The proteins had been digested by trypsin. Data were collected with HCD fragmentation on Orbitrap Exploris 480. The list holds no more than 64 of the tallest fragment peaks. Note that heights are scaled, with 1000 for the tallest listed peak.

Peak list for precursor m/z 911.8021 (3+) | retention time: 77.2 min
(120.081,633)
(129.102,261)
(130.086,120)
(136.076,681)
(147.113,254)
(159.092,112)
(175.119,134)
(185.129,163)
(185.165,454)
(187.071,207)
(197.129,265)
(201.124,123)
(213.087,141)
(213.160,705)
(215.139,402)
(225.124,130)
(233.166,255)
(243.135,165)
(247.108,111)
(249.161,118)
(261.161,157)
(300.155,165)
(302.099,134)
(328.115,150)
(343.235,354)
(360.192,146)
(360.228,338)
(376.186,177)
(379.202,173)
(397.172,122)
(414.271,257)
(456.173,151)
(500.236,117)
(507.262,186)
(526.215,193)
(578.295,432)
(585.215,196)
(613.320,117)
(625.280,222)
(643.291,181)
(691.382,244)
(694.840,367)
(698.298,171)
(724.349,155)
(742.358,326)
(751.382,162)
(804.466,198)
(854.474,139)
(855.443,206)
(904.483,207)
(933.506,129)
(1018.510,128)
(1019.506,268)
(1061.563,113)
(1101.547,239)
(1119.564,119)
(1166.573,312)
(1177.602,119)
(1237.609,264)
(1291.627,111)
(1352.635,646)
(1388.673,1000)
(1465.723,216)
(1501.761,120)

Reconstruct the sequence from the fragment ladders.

Precursor (3+) at m/z 911.8021: neutral mass 2732.384 Da.

y series | from C-terminus | start H2O + H+ (19.018):
y1 147.113: +128.095 = K
y3 379.202: +232.089 = tentatively M + T, order unknown
y4 507.262: +128.060 = Q
y5 578.295: +71.033 = A
y6 691.382: +113.087 = L/I
y7 804.466: +113.084 = L/I
y8 933.506: +129.040 = E
y9 1061.563: +128.057 = Q
y11 1291.627: +230.064 = maybe D + D
y12 1388.673: +97.046 = P
y13 1501.761: +113.088 = L/I
MH+ exceeds the last y ion by 1231.63, corresponding to a stretch that the mass alone does not identify

The b ions, taken from the N-terminus, build up from a proton (1.007):
b2 243.135: +242.128 = tentatively E + L/I, or K + N, order unknown
b? 643.291: +400.156 = a stretch that the mass alone does not identify
b? 742.358: +99.067 = V
b? 855.443: +113.085 = L/I
b? 1018.510: +163.067 = Y
b? 1119.564: +101.054 = T

Joining the ladders at b 1119.564 and y 1501.761: 113.07 = L/I

Reading, N- to C-terminus: {242.128}{400.156}VLYTLLP{230.064}QELLAQ{232.089}K (unresolved stretches are given as masses). L = Leu or Ile.

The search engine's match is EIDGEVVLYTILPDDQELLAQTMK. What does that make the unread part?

242.128 = EI (calculated 242.127)
400.156 = DGEV (calculated 400.159)
230.064 = DD (calculated 230.054)
232.089 = TM (calculated 232.088)
Its calculated mass is 2732.383 Da, and the precursor gives 2732.384.

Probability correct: 99%
Marked peaks:
147.113,y1
379.202,y3
507.262,y4
578.295,y5
691.382,y6
804.466,y7
933.506,y8
1061.563,y9
1291.627,y11
1388.673,y12
694.840,y12^2
1501.761,y13
751.382,y13^2
243.135,b2
643.291,b6
742.358,b7
855.443,b8
1018.510,b9
1119.564,b10
129.102,y1-H2O
130.086,y1-NH3
1237.609,y22-NH3^2
225.124,b2-H2O
397.172,b4-H2O
526.215,b5-H2O
625.280,b6-H2O
724.349,b7-H2O
1101.547,b10-H2O
215.139,a2
185.129,int(LA)
185.165,int(VL-CO)
187.071,int(GE)
213.087,int(PD)
213.160,int(VL)
302.099,int(DGE)
328.115,int(PDD)
456.173,int(PDDQ)
585.215,int(PDDQE)
698.298,int(PDDQEL)
136.076,imm(Y)